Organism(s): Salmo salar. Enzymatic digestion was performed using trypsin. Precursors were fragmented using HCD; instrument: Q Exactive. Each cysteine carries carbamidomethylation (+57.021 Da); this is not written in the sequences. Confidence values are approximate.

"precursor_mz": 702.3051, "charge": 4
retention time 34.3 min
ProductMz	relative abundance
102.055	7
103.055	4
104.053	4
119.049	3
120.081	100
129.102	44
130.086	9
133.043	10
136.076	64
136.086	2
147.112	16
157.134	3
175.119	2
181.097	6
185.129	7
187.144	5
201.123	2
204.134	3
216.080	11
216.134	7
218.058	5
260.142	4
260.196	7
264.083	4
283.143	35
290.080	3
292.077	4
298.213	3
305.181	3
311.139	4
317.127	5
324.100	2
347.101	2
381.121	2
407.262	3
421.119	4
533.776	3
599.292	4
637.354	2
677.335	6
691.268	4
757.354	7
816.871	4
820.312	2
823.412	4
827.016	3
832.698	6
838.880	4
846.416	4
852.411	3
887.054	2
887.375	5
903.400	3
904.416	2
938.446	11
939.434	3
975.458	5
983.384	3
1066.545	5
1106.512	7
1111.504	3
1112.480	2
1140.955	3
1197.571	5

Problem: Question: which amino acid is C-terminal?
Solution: That is lysine (K).

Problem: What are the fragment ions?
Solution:
| m/z | ion |
|---|---|
| 147.112 | y1 +K |
| 260.196 | y2 +L |
| 407.262 | y3 +F |
| 204.134 | y3++ |
| 637.354 | y5 +TE |
| 823.412 | y7 +GE |
| 938.446 | y8 +D |
| 1066.545 | y9 +K |
| 533.776 | y9++ |
| 1197.571 | y10 +M |
| 599.292 | y10++ |
| 677.335 | y12++ +GV |
| 757.354 | y13++ +C |
| 838.880 | y14++ +Y |
| 903.400 | y15++ +E |
| 1112.480 | y18++ +ECE |
| 1140.955 | y19++ +G |
| 832.698 | y21+++ +SK |
| 887.054 | y22+++ +Y |
| 311.139 | b2 +FY |
| 887.375 | b22+++ |
| 129.102 | y1-H2O |
| 130.086 | y1-NH3 |
| 260.142 | y4-NH3++ |
| 983.384 | b8-H2O |
| 283.143 | a2 |
| 216.134 | internal SK |
| 218.058 | internal CG |
| 290.080 | internal EC |
| 317.127 | internal CGV |
| 324.100 | internal YC |
| 347.101 | internal GEC |
| 381.121 | internal YCG |
| 102.055 | immonium E |
| 104.053 | immonium M |
| 120.081 | immonium F |
| 133.043 | immonium C(cam) |
| 136.076 | immonium Y |

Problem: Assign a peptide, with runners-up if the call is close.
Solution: FYSKGECEEYCGVMKDGETEFLK
Match confidence: almost certain

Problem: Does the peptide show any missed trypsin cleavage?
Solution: 2, C-terminal to K4 and K15.